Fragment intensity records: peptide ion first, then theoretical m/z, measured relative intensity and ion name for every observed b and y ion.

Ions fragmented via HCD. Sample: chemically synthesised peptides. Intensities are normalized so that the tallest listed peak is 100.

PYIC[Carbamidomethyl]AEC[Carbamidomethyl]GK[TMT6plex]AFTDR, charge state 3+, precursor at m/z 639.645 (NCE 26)
175.119 16 y1
261.123 68 b2
374.207 16 b3
512.293 11 y7++
592.308 16 y8++
656.829 21 y9++
692.348 32 y10++
772.363 89 y11++
828.905 100 y12++
910.437 32 y13++

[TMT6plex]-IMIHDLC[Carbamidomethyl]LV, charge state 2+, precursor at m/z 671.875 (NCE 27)
231.170 2 y2
343.254 2 b1
362.723 2 b4++
391.201 8 y3
420.236 24 b5++
474.295 1 b2
476.778 27 b6++
504.285 1 y4
556.793 100 b7++
587.379 5 b3
613.335 44 b8++
724.438 5 b4
756.371 2 y6
839.465 6 b5
952.549 8 b6
1112.579 1 b7

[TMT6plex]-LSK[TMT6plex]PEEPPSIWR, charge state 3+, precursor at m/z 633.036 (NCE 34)
175.119 30 y1
343.254 14 b1
378.214 8 y6++
394.276 41 b3++
430.286 5 b2
507.323 30 b5++
571.845 100 b6++
620.371 12 b7++
658.367 8 y5
712.414 35 b9++
734.411 9 y10++
755.420 79 y6
768.956 37 b10++
777.927 31 y11++
787.544 4 b3
861.995 14 b11++
884.462 11 y7
1110.558 31 y9
1142.682 5 b6

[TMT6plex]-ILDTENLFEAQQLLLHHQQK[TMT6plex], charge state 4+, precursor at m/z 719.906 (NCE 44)
343.254 37 b1
376.276 30 y1
378.231 2 y7+++
385.230 21 y4++
453.759 16 y5++
456.338 26 b2
501.298 2 y10+++
504.334 36 y2
510.301 5 y6++
566.843 6 y7++
571.365 79 b3
623.385 4 y8++
632.393 52 y3
672.413 40 b4
687.414 2 y9++
769.452 55 y4
786.962 3 y11++
801.456 66 b5
851.484 1 y12++
906.511 26 y5
915.498 100 b6
925.018 1 y13++
1019.595 11 y6
1028.583 17 b7
1132.679 6 y7
1175.651 2 b8
1245.763 2 y8
1304.694 1 b9

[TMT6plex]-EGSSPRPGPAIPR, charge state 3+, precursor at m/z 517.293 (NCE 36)
175.119 26 y1
272.172 17 y2
277.176 13 y5++
354.214 21 y7++
359.213 8 b1
385.256 3 y3
416.234 4 b2
422.230 55 b6++
456.293 4 y4
480.791 10 y9++
499.267 11 b8++
503.266 17 b3
524.307 3 y10++
547.793 2 b9++
553.346 17 y5
567.823 2 y11++
583.312 49 b10++
590.298 51 b4
596.333 29 y12++
610.367 20 y6
639.854 45 b11++
687.351 3 b5
688.380 17 b12++
707.420 100 y7
843.452 1 b6
1094.579 3 b9
1165.616 2 b10

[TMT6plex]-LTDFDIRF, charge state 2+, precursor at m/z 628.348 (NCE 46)
166.086 3 y1
322.187 12 y2
343.254 29 b1
435.271 100 y3
444.302 12 b2
550.298 16 y4
559.329 89 b3
697.367 8 y5
706.397 11 b4
812.394 1 y6
821.424 50 b5
913.441 1 y7

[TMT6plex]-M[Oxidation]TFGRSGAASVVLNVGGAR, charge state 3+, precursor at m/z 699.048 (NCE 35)
175.119 37 y1
303.178 4 y3
360.199 12 y4
377.206 3 b1
419.726 4 b5++
459.267 10 y5
478.253 3 b2
527.271 1 b8++
562.790 2 b9++
573.310 26 y6
606.306 9 b10++
655.840 13 b11++
686.394 35 y7
705.374 17 b12++
707.400 2 y15++
761.916 10 b13++
785.463 36 y8
809.445 100 y17++
818.938 11 b14++
838.444 3 b5
859.968 31 y18++
868.472 4 b15++
884.531 16 y9
925.493 4 b17++
961.012 4 b18++
971.563 30 y10
1042.600 12 y11
1113.637 6 y12
1170.659 12 y13
1257.691 16 y14

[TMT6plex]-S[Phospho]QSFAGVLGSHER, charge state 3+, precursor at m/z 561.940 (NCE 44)
175.119 71 y1
221.114 12 y3++
264.630 7 y4++
293.141 12 y5++
304.162 21 y2
349.683 9 y6++
397.169 19 b1
441.220 14 y3
525.227 9 b2
528.253 19 y4
585.274 100 y5
612.259 20 b3
698.358 58 y6
759.328 10 b4
797.426 5 y7
830.365 10 b5
854.448 20 y8
887.386 21 b6
925.485 10 y9

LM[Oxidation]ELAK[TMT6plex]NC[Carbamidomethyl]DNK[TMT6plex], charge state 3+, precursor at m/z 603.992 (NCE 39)
261.127 38 b2
376.276 31 y1
390.169 54 b3
466.278 2 b6++
490.319 70 y2
503.253 5 b4
603.315 21 b8++
605.346 34 y3
618.842 71 y6++
654.361 100 y7++
710.903 51 y8++
765.376 24 y4
775.424 92 y9++
879.419 30 y5